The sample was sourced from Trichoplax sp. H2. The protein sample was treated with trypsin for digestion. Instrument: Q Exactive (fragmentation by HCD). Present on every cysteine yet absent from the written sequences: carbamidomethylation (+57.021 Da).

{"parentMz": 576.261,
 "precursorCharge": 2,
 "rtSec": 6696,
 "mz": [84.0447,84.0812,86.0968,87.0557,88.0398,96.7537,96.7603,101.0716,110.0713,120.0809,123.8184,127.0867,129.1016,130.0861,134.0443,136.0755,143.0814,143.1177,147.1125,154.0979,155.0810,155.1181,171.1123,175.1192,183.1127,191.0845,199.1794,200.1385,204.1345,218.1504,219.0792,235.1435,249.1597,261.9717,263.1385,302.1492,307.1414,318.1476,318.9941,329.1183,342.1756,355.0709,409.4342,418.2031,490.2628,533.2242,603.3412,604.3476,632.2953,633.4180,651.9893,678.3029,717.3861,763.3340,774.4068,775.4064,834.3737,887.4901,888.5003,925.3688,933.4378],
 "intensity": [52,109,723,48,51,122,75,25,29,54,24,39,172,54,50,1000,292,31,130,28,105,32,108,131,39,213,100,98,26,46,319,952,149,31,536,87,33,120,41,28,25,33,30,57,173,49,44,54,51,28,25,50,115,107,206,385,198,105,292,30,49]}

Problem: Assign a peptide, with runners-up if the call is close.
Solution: SMVAMVDQDR - very strong

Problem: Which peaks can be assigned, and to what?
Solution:
219.0792 → b2
191.0845 → a2
834.3737 → y7
175.1192 → y1
318.1476 → b3
763.3340 → y6
418.2031 → y3
84.0447 → imm Q-17
632.2953 → y5
88.0398 → imm D
933.4378 → y8
533.2242 → y4
101.0716 → imm Q
Another precursor seems to contribute: VYIGNLGSGAAK (2+), giving y1 147.1125, y2 218.1504, b2 263.1385, y6 490.2628, y7 603.3412, b7 717.3861, y9 774.4068, y10 887.4901